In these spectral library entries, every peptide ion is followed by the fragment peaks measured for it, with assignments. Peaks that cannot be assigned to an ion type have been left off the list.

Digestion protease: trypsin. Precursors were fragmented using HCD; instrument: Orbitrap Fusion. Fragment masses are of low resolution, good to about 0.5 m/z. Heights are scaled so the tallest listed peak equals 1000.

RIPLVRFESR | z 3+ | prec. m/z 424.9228
120.22;473 [imm. F] 129.11;230 [a1] 157.14;188 [y1-H2O] 175.16;354 [y1] 242.22;143 [a2]
262.20;681 [y2] 270.23;515 [b2] 335.35;74 [y8+++] 339.25;118 [a3] 368.27;205 [b6++]
391.26;144 [y3] 480.34;542 [b4] 502.41;1000 [y8++] 506.38;642 [b8++] 538.23;389 [y4]
550.06;225 [b9++ or y9-H2O++] 558.72;432 [y9++] 889.49;51 [y7-NH3] 890.45;23 [y7-NH3 13C] 986.55;53 [y8-NH3]
987.45;32 [y8-NH3 13C] 1011.60;13 [b8]
Reliability: almost certain

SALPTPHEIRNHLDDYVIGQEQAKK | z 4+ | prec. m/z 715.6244
129.02;313 [y1-H2O] 131.10;270 [a2] 136.05;204 [imm. Y] 147.01;202 [y1] 159.03;516 [b2]
272.13;242 [b3] 346.28;67 [y3] 394.82;140 [y7++] 451.30;166 [y8++] 474.30;69 [y4]
500.99;240 [y9++] 676.32;194 [a7 or y17+++] 788.38;647 [y7] 797.50;1000 [y20+++] 831.26;297 [y21+++]
863.37;864 [y22+++] 901.53;804 [y8] 902.52;175 [y8 13C] 930.54;306 [b16++] 980.10;269 [b17++]
1000.54;362 [y9] 1001.53;144 [y9 13C] 1014.21;90 [y17++] 1078.74;128 [y18++] 1163.67;72 [y10]
1164.70;56 [y10 13C] 1195.70;348 [y20++] 1257.59;34 [b22++] 1278.54;42 [y11] 1279.66;34 [y11 13C]
1357.66;26 [b24++] 1393.65;59 [y12] 1394.65;27 [y12 13C] 1506.79;26 [y13]
Reliability: almost certain